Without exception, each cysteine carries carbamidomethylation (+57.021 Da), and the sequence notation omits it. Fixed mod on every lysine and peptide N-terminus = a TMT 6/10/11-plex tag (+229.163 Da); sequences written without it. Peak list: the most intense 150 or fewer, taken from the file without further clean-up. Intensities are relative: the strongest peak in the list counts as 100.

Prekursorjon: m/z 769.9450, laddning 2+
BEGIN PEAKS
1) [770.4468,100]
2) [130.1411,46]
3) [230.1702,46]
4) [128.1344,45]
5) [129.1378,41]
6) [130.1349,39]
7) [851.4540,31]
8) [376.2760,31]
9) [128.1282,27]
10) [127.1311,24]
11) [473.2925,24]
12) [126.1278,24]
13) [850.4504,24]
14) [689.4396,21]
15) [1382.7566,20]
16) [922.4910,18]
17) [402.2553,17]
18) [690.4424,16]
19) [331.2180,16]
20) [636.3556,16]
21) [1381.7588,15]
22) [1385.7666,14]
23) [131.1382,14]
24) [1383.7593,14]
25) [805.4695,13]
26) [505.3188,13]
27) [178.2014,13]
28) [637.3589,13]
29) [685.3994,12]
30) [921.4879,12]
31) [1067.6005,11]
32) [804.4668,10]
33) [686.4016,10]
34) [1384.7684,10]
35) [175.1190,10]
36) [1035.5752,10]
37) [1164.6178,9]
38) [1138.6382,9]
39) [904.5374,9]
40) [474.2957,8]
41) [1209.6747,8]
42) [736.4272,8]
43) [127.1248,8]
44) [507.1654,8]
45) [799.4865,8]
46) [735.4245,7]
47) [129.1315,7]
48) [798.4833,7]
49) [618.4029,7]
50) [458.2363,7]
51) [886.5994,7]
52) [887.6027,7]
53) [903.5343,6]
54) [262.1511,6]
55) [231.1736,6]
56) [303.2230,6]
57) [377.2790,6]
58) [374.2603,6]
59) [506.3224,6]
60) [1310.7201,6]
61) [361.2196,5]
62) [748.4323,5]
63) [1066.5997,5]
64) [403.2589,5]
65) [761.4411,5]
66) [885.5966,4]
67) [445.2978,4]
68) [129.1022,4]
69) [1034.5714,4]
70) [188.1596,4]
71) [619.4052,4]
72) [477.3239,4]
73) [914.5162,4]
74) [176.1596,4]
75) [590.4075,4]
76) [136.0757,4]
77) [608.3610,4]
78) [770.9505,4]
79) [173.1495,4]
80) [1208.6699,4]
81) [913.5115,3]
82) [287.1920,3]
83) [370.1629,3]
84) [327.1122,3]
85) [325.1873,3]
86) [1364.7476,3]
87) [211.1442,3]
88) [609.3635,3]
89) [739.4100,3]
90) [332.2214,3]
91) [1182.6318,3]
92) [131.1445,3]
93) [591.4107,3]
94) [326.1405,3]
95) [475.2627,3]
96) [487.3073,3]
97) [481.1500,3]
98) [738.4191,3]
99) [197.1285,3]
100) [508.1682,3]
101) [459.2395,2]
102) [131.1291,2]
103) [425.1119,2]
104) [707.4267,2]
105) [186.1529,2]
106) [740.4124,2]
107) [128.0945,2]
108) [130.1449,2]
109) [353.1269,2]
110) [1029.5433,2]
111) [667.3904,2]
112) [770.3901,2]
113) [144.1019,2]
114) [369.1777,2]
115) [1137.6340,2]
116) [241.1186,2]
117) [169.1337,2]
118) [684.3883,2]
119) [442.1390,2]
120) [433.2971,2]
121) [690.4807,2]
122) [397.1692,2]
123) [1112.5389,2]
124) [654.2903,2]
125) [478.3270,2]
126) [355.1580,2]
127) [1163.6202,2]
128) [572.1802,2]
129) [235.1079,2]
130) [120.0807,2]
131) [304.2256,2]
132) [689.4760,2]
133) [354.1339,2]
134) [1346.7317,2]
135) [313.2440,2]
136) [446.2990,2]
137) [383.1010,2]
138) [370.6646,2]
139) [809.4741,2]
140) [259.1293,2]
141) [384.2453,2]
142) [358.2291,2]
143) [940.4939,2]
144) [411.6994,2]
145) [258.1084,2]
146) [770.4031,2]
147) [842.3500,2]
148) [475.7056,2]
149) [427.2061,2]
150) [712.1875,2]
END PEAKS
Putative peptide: TAAYVN(deam)AIEK, 99%
Formula: C64[13C]8H117N13[15N]2O21
Precursor error: -0.2 ppm
Explained intensity: 53%
Protein: Glutamate dehydrogenase 1, mitochondrial (Glud1, P26443)
Residues: 536-545
Species: Mus musculus
Measured neutral mass: 1537.875 Da
Order not shown by the fragments: none
Explained peaks:
130.1411 reporter ion
230.1702 whole tag
128.1344 reporter ion
129.1378 reporter ion
130.1349 reporter ion
376.2760 y1
128.1282 reporter ion
127.1311 reporter ion
473.2925 b3
126.1278 reporter ion
850.4504 b6
689.4396 y4
402.2553 b2
690.4424 y4 13C
331.2180 b1
636.3556 b4
131.1382 reporter ion
505.3188 y2
637.3589 b4 13C
921.4879 b7
804.4668 y5
474.2957 b3 13C
127.1248 reporter ion
735.4245 b5
129.1315 reporter ion
618.4029 y3
903.5343 y6
231.1736 whole tag 13C
303.2230 a1
377.2790 y1 13C
374.2603 a2
506.3224 y2 13C
1066.5997 y7
403.2589 b2 13C
445.2978 a3
1034.5714 b8
619.4052 y3 13C
136.0757 immonium Y
608.3610 a4
1208.6699 y9
332.2214 b1 13C
131.1445 reporter ion
487.3073 y2-H2O
707.4267 a5
130.1449 reporter ion
1137.6340 y8
1163.6202 b9
304.2256 a1 13C
446.2990 a3 13C
384.2453 b2-H2O

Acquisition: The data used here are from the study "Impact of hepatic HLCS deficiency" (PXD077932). Species sampled: Mus musculus. Conditions of this sample: run type: fraction series; material: liver; genotype: Hlcs floxed; time: 24 h fasted; tmt mix: eGFP-injected control and iCre-injected Hlcs liver knockout; fraction: 1. Proteolysis was carried out with trypsin. The mass spectrometer used was Orbitrap Fusion Lumos, with HCD as the fragmentation method.